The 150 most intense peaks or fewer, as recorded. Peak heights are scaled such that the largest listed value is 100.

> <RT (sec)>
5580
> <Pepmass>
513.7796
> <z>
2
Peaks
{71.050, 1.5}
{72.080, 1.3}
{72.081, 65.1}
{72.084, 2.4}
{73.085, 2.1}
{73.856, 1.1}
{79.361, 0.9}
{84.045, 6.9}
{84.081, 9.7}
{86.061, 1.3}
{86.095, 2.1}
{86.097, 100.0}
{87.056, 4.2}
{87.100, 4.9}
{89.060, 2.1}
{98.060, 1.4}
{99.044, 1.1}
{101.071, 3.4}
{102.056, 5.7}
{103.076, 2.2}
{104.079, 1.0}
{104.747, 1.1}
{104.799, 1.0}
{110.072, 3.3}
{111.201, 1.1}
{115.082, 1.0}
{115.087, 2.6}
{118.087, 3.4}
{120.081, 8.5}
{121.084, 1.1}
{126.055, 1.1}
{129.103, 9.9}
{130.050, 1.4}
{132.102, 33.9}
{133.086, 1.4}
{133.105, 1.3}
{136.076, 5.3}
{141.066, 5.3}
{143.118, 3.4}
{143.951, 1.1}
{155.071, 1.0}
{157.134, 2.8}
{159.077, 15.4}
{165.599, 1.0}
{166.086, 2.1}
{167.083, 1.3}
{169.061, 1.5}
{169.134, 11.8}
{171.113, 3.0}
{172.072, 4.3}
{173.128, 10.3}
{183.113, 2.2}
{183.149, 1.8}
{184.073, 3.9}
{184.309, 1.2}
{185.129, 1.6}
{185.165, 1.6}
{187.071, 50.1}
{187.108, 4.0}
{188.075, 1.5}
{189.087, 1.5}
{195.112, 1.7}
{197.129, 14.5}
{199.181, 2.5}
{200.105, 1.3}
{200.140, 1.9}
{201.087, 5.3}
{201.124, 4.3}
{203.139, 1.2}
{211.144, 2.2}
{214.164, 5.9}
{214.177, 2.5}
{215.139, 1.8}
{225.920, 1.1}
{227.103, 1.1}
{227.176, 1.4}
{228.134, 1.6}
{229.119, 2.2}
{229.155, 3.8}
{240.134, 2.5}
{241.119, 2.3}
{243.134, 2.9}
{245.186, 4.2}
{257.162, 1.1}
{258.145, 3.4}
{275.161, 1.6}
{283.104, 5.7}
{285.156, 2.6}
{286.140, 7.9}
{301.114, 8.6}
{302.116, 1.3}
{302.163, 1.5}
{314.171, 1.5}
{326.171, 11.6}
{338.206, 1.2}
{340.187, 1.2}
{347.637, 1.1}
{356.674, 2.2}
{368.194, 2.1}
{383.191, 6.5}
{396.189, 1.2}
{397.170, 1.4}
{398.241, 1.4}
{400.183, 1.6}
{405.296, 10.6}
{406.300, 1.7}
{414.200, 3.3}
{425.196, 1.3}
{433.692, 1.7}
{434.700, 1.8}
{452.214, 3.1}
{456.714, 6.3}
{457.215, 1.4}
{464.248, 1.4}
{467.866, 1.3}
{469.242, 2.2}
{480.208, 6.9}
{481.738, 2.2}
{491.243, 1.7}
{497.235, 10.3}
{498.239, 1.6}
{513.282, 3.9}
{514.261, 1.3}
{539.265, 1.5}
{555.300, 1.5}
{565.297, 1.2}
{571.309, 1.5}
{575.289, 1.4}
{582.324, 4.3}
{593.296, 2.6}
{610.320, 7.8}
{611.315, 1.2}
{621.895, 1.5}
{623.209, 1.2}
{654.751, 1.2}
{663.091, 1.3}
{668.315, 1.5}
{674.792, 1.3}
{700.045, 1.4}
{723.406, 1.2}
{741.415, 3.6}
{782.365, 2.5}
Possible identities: {"GEVPVEGNLL": 0.99}
Calculated monoisotopic mass: 1025.5393 Da
Precursor mass error: +5.2 ppm
Explained intensity: 63%
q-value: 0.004
Species: Homo sapiens
Measured neutral mass: 1025.545 Da
Annotated peaks: 72.081 (imm(V)); 73.085 (imm(V) 13C); 84.045 (imm(E-H2O)); 86.097 (imm(L/I)); 87.056 (imm(N)); 87.100 (imm(L/I) 13C); 102.056 (imm(E)); 132.102 (y1); 133.105 (y1 13C); 159.077 (a2); 169.061 (b2-H2O); 169.134 (int VP-CO); 172.072 (int GN); 187.071 (b2); 188.075 (b2 13C); 197.129 (int VP); 200.140 (int NL-CO); 201.124 (int EV-CO); 227.176 (y2-H2O); 228.134 (int NL); 229.119 (int EV); 245.186 (y2); 258.145 (a3); 283.104 (int EGN-H2O); 285.156 (int GNL); 286.140 (b3); 301.114 (int EGN); 302.116 (int EGN 13C); 326.171 (int EVP); 383.191 (b4); 398.241 (y4-H2O); 400.183 (int VEGN); 414.200 (int EGNL); 464.248 (b5-H2O); 497.235 (int PVEGN); 498.239 (int PVEGN 13C); 593.296 (b6-H2O); 610.320 (int PVEGNL); 723.406 (y7-H2O); 741.415 (y7); 782.365 (b8)

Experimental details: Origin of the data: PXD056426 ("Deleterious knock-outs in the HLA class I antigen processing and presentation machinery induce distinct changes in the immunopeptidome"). The origin of the sample is Homo sapiens. The peptides were not produced by a protease digestion step. Instrument: Q Exactive HF; fragmentation: HCD.